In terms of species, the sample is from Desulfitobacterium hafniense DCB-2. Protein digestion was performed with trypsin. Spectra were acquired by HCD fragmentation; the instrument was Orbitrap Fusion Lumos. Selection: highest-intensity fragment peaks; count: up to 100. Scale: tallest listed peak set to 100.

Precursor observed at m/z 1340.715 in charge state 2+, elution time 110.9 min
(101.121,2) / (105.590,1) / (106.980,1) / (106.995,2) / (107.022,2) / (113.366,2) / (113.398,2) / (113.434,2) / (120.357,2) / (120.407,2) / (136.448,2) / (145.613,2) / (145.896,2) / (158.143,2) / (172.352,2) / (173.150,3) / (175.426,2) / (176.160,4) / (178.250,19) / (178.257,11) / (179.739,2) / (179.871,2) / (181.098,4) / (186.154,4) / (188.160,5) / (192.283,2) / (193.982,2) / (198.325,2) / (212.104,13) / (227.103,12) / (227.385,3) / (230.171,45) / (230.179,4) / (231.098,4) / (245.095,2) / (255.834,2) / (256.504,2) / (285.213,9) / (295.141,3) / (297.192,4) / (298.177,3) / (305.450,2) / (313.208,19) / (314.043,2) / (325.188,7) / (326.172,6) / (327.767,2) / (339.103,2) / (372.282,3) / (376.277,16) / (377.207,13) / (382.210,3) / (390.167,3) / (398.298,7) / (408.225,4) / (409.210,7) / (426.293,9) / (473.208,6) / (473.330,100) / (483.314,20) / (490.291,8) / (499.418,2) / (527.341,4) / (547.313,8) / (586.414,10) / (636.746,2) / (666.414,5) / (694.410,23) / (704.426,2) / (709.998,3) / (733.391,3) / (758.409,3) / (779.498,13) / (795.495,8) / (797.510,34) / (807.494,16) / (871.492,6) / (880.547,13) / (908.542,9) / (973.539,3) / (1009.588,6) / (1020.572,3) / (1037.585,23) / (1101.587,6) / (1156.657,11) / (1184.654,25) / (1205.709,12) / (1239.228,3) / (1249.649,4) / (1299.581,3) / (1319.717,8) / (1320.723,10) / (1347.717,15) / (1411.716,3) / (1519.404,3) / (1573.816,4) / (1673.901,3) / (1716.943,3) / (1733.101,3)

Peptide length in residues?
A total of 19 residues.

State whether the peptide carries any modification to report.
Reportable modification: yes; a TMT 6/10/11-plex tag on the N-terminus, oxidation on M1, oxidation on M14 and a TMT 6/10/11-plex tag on K19.

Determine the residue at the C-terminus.
Lysine, written K.

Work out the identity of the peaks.
376.277 [y1 +K[TMT6plex]]; 473.330 [y2 +P]; 586.414 [y3 +L]; 797.510 [y5 +PN]; 377.207 [b1 +[TMT6plex]-M[Oxidation]]; 490.291 [b2 +L]; 547.313 [b3 +G]; 758.409 [b5 +PN]; 871.492 [b6 +I]; 1101.587 [b8 +TE]; 1411.716 [b10 +FY]; 880.547 [y6-CH4SO]; 1205.709 [y9-CH4SO]; 426.293 [b2-CH4SO]; 483.314 [b3-CH4SO]; 694.410 [b5-CH4SO]; 807.494 [b6-CH4SO]; 908.542 [b7-CH4SO]; 1037.585 [b8-CH4SO]; 1184.654 [b9-CH4SO]; 1347.717 [b10-CH4SO]; 1573.816 [b12-CH4SO]; 325.188 [int(PNI)]; 326.172 [int(PEV)]; 382.210 [int(LGPN)]; 390.167 [int(YPE)]; 473.208 [int(PEVM[Oxidation])]; 230.171 [tag ion]

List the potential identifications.
[TMT6plex]-M[Oxidation]LGPNITEFYPEVM[Oxidation]PNLPK[TMT6plex]
Confidence: 0.99

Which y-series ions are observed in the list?
y1, y2, y3 and y5.

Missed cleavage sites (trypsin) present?
No missed sites.